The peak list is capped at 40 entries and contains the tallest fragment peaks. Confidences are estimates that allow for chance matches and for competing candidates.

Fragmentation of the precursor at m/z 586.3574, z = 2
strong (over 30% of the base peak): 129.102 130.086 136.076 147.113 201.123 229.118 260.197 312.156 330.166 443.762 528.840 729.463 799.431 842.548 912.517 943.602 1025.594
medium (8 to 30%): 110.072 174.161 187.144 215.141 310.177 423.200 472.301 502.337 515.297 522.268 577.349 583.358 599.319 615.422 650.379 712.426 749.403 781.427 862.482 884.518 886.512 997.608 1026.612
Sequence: DLTININKLK
How sure: 99%
Alternatives: n/a
PTMs: none; Calculated monoisotopic mass: 1170.6972 Da; Organism: Cellulophaga lytica
Fragment assignments:
ion	m/z
a_2	201.123
y_6	729.463
y_1-H2O	129.102
y_8	943.602
y_1	147.113
y_7	842.548
b_8	912.517
b_2	229.118
b_3	330.166
y_9++	528.840
b_9	1025.594
y_1-NH3	130.086
b_3-H2O	312.156
y_2	260.197
precursor-H2O++	577.349
y_8++	472.301
int. LT-CO	187.144
a_8	884.518
y_4	502.337
int. LT	215.141
y_5	615.422
a_9	997.608

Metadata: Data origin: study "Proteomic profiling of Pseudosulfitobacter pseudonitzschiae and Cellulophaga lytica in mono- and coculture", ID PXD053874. The study's record names Cellulophaga lytica and Pseudosulfitobacter pseudonitzschiae. Proteolysis: trypsin. For these measurements the instrument was Orbitrap Exploris 480 and fragmentation was done by HCD.